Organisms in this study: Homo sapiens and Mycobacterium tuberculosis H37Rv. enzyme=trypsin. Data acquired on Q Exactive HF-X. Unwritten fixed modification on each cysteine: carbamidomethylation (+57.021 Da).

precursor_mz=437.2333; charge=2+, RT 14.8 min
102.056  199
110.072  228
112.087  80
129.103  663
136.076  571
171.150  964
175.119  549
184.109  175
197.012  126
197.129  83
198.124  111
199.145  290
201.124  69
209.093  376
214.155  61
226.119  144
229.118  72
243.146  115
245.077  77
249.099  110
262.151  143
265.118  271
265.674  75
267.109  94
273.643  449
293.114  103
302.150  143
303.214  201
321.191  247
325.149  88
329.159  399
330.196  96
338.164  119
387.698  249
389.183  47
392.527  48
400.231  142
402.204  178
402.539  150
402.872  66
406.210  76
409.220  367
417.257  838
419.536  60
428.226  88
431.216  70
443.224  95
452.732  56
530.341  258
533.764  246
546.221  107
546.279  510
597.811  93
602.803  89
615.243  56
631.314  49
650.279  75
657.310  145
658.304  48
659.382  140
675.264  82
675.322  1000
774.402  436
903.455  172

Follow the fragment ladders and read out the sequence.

The neutral mass calculated from the precursor m/z 437.2333 and charge 2+ is 872.452 Da.

y series | from C-terminus | start H2O + H+ (19.018):
y1 175.119: +156.101 = R
y2 262.151: +87.032 = S
y3 409.220: +147.069 = F
y4 546.279: +137.059 = H
y5 675.322: +129.043 = E
Interval from the last y ion to the full peptide (MH+): 198.14 = possibly V + V

The steps fix [198.14 Da]EHFSR, where a mass stands for residues that they leave open.

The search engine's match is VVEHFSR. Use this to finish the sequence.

- VV: calculated 198.137, observed 198.14
Whole peptide: calculated 872.450 Da, measured 872.452.

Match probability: 99%
Fragment assignments:
y5+	675.322
a2+	171.150
y1+	175.119
y4+	546.279
y4++	273.643
y5-H2O++	329.159
y3+	409.220
b2+	199.145
y6++	387.698
imm H	110.072
imm E	102.056
y5-H2O+	657.310
y2+	262.151
y5++	338.164
EH-H2O internal	249.099
EH internal	267.109
p-H2O++	428.226
imm R-NH3	112.087
VE internal	229.118
VE-CO internal	201.124
Probable co-eluting peptide: NKYEDEINKR (3+), giving b2+ 243.146, y2+ 303.214, b3+ 406.210, y3+ 417.257, y4+ 530.341, b5+ 650.279, y5+ 659.382, y7+ 903.455